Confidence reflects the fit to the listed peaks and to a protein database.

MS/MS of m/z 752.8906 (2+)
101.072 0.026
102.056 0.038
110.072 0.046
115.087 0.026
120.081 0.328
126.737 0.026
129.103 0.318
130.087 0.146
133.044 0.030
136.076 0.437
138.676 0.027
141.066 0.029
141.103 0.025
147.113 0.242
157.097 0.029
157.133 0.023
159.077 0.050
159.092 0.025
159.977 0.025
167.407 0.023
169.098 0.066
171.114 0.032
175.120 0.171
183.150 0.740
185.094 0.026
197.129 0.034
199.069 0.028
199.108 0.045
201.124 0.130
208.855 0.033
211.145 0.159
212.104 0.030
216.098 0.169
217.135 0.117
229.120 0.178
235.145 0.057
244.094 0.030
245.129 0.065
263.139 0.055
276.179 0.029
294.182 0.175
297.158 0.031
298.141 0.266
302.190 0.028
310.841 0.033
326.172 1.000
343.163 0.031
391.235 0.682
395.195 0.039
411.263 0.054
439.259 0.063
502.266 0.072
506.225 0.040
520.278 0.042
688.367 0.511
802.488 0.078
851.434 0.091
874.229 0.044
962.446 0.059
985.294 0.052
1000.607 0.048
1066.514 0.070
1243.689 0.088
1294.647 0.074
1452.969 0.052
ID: PLDLSQYPAEPFK
Conf.: 0.99
Theoretical neutral mass: 1503.7609 Da
Mass error: +3.8 ppm
Intensity explained: 80%
Protein: Tyrosine phenol-lyase (tpl, A0A0B7GY79)
Stretches of unproven order: P1-L2, S5-Q6, P8-A9
Ion assignments: {"147.113": "y1", "294.182": "y2", "391.235": "y3", "520.278": "y4", "688.367": "y6", "851.434": "y7", "1294.647": "y11", "211.145": "b2", "326.172": "b3", "439.259": "b4", "129.103": "y1-H2O", "130.087": "y1-NH3", "502.266": "y4-H2O", "183.150": "a2", "411.263": "a4", "141.103": "internal-PA-CO", "169.098": "internal-PA", "201.124": "internal-LS", "216.098": "internal-SQ", "217.135": "internal-PF-CO", "229.120": "internal-LD", "245.129": "internal-PF", "298.141": "internal-PAE", "395.195": "internal-PAEP", "101.072": "Q immonium", "102.056": "E immonium", "120.081": "F immonium", "136.076": "Y immonium"}

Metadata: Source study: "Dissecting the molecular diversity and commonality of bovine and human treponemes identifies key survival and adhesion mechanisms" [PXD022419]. The protein sample was treated with trypsin for digestion. Tandem mass spectra were obtained on Q Exactive.